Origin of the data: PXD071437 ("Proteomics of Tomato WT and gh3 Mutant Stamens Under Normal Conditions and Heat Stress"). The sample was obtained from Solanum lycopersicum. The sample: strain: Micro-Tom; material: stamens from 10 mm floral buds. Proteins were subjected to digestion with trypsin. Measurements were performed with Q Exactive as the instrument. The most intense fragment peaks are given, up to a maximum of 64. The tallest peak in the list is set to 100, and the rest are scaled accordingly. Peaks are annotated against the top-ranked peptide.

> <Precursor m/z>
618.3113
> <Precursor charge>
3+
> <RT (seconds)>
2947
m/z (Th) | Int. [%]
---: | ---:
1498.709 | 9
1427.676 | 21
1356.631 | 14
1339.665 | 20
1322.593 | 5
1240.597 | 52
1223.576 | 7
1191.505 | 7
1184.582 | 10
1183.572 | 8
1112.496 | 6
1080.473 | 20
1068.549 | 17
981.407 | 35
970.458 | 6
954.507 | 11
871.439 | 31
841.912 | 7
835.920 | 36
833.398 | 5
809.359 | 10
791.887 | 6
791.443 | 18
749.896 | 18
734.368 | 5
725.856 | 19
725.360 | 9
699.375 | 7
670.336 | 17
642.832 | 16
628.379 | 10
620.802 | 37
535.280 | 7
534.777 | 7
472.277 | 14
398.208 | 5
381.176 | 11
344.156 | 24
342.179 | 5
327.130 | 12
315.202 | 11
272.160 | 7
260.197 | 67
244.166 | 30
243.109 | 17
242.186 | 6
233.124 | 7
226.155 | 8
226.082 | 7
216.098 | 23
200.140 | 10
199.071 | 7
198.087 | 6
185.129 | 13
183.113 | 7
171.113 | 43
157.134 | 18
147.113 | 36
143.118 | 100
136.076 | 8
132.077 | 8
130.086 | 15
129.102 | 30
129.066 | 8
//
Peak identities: 147.113 is y1 +K, 260.197 is y2 +L, 472.277 is y4 +PD, 628.379 is y5 +R, 791.443 is y6 +Y, 954.507 is y7 +Y, 1068.549 is y8 +N, 534.777 is y8^2+, 1183.572 is y9 +D, 1240.597 is y10 +G, 620.802 is y10^2+, 1339.665 is y11 +V, 670.336 is y11^2+, 734.368 is y12^2+ +Q, 841.912 is y14^2+ +TN, 171.113 is b2 +AV, 272.160 is b3 +T, 129.102 is y1-H2O, 130.086 is y1-NH3, 242.186 is y2-H2O, 1223.576 is y10-NH3, 725.360 is y12-H2O^2+, 725.856 is y12-NH3^2+, 833.398 is y14-NH3^2+, 143.118 is a2, 244.166 is a3, 198.087 is int(TN-H2O), 216.098 is int(TN), 243.109 is int(NQ), 342.179 is int(NQV), 344.156 is int(TNQ), 136.076 is Y immonium, 535.280 is y8^2+ 13C, 1184.582 is y9 13C
First choice: AVTNQVGDNYYRPDLK, probability 0.99
Modifications: none | Formula: C81H125N23O27 | Precursor error: +0.3 ppm | Intensity explained: 65% | Bond coverage: 13 of 15 | Protein: Ribosomal eL28/Mak16 domain-containing protein (LOC101247801, A0A3Q7FVJ9) | Protein positions: 100-115 | Taxon: Solanum lycopersicum